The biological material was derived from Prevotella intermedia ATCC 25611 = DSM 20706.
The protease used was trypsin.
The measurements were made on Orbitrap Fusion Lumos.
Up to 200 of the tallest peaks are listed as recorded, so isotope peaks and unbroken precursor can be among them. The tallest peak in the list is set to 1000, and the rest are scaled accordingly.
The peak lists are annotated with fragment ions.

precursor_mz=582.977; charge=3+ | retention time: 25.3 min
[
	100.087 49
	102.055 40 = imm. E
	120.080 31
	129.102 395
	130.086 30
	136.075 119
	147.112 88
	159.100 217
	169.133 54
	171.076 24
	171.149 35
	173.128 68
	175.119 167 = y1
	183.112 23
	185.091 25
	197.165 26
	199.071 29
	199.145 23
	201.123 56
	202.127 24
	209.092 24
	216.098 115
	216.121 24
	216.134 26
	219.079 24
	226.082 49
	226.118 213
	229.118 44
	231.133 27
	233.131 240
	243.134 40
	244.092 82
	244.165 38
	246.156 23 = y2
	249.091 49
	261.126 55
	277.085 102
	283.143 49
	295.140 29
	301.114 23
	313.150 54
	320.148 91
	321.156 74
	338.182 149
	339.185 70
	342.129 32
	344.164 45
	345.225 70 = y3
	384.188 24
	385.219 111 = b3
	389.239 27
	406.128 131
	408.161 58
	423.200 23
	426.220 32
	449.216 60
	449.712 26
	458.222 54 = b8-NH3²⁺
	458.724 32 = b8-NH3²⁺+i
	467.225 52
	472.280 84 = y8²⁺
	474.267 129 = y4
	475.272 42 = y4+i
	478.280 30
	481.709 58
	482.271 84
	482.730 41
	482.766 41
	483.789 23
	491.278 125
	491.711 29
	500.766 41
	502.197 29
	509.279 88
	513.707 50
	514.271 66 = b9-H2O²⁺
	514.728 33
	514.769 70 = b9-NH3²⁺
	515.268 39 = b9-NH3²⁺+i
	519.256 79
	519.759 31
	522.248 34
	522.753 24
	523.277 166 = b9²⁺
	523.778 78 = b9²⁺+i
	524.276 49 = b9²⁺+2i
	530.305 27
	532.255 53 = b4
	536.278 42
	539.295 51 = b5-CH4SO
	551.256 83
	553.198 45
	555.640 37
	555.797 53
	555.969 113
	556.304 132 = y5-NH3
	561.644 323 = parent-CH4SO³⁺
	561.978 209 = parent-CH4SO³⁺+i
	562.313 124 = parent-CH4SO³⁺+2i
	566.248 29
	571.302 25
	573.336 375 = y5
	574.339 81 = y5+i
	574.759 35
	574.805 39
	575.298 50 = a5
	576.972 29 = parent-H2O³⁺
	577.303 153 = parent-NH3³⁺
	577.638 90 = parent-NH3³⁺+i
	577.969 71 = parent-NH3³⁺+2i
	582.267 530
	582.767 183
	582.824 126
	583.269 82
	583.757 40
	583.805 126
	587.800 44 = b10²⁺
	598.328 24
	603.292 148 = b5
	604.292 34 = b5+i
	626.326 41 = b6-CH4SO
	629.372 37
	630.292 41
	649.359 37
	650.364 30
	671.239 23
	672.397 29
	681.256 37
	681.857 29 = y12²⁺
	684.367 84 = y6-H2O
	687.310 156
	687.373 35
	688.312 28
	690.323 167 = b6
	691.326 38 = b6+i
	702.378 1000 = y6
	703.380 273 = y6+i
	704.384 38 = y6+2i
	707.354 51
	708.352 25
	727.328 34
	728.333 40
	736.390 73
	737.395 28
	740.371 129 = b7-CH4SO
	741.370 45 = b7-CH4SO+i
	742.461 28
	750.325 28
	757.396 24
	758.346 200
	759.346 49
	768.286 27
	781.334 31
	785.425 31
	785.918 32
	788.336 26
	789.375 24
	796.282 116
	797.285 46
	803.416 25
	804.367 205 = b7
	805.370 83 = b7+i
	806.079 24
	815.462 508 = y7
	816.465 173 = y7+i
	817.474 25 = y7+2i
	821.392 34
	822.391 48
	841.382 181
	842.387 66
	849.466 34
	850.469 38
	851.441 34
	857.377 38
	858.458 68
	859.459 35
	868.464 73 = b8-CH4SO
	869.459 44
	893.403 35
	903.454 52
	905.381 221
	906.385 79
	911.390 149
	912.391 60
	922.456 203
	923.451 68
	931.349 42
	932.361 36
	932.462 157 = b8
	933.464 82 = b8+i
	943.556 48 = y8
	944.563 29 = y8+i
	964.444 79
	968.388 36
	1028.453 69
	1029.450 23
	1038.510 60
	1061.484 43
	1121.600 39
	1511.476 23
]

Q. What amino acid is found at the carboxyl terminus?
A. R, that is, arginine.

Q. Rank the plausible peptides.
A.
1. RIDM[Oxidation]ASNKIEVEVAR [high, 99%]

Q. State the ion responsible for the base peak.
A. m/z 702.378 corresponds to y6, i.e. the last 6 residues (EVEVAR), charge 1+.

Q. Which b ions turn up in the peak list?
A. b3, b4, b5, b6, b7, b8, b9 and b10.